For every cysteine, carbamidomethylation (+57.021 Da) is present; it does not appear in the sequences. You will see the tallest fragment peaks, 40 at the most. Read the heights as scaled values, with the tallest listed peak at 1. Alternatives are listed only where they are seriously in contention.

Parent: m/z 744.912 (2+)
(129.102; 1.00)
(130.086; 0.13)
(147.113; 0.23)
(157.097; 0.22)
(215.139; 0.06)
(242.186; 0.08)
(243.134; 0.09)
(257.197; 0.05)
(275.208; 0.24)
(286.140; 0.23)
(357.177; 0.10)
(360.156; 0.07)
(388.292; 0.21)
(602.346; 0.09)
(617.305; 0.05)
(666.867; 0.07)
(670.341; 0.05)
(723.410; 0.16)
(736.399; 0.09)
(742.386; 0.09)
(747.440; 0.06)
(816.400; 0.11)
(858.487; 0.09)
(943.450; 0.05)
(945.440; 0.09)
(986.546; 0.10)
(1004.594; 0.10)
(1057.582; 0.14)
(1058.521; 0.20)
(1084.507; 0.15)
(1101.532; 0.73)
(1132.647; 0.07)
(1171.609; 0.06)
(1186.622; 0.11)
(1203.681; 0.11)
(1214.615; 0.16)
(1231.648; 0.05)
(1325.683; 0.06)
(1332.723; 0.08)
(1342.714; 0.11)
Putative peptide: (+43.01)-LEAQTRPFDLKK
Probability: 0.99
Formula: C66H109N19O20 | Monoisotopic mass: 1487.8096 Da | Backbone bonds with an ion: 8 of 11 | Protein match: Myosin-7 (MYH7, P12883) | Protein's organism: Homo sapiens | Observed mass: 1487.809 Da | Order taken from the database: T5-R6, P7-D9
Labelled peaks: y1 at 147.113; y2 at 275.208; y3 at 388.292; y6 at 747.440; y8 at 1004.594; y9 at 1132.647; y10 at 1203.681; y10++ at 602.346; y11 at 1332.723; y11++ at 666.867; b1 at 157.097; b2 at 286.140; b3 at 357.177; b6 at 742.386; b9 at 1101.532; b10 at 1214.615; b11 at 1342.714; y1-NH3 at 130.086; y2-H2O at 257.197; b9-NH3 at 1084.507; b11-NH3 at 1325.683; a1 at 129.102; a10 at 1186.622; precursor-NH3++ at 736.399; internal-LK at 242.186; internal-PFD at 360.156

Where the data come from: The sample derives from Homo sapiens. The proteins had been digested by trypsin. Precursors were fragmented using HCD.